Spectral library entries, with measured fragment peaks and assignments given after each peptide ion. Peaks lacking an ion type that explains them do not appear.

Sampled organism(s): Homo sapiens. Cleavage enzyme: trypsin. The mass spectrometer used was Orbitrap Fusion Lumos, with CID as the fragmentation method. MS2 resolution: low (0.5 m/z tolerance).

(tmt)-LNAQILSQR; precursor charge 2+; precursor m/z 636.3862
(627.66, 999) = precursor-H2O++
(929.48, 759) = y8
(882.51, 693) = b6
(769.50, 678) = b5
(656.34, 480) = b4
(343.18, 281) = b1
(815.47, 260) = y7
(969.56, 257) = b7
(1097.64, 226) = b8
(457.24, 175) = b2
(744.39, 171) = y6
(315.29, 163) = a1
(616.33, 157) = y5
(528.29, 148) = b3
(503.30, 140) = y4
(1079.59, 136) = b8-H2O
(373.15, 124) = y3-NH3 or y6++
(390.22, 112) = y3
(486.23, 83) = y4-NH3
Posterior probability: 99%

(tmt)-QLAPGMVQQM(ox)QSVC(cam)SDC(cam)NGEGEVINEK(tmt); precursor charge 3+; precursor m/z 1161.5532
(1471.45, 999) = y24++
(542.32, 758) = b3
(1643.82, 505) = b13
(1644.80, 473) = b13 M+1
(920.65, 442) = y14++
(619.33, 429) = y3
(1279.30, 325) = y20++
(1017.57, 317) = y7
(926.56, 315) = b7
(1013.67, 283) = y16++
(1554.42, 232) = b26++ or y26-H2O++
(831.55, 228) = y5
(1215.35, 221) = y19++
(1203.57, 217) = y9
(732.42, 217) = y4
(1018.53, 209) = y7 M+1
(1054.56, 206) = b8
(1506.95, 203) = y25++
(1457.71, 194) = b11
(1545.65, 181) = b26-H2O++ or b26-NH3++
(1329.60, 159) = b10
(927.51, 153) = b7 M+1
(1328.85, 150) = y21++
(832.38, 145) = y5 M+1
(1433.09, 142) = b24++
(471.32, 141) = b2
(543.29, 141) = b3 M+1
(1182.70, 135) = b9
(1055.55, 133) = b8 M+1
(827.49, 121) = b6
(813.63, 113) = b13-H2O++
(1544.69, 109) = b12
Posterior probability: 98%

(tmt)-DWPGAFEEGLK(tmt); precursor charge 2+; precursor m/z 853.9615
(1176.62, 999) = y9
(345.16, 929) = b1
(531.27, 802) = b2
(546.40, 631) = y3
(376.27, 563) = y1
(503.28, 439) = a2
(532.26, 326) = b2 M+1
(675.40, 324) = y4
(628.21, 289) = b3
Posterior probability: 99%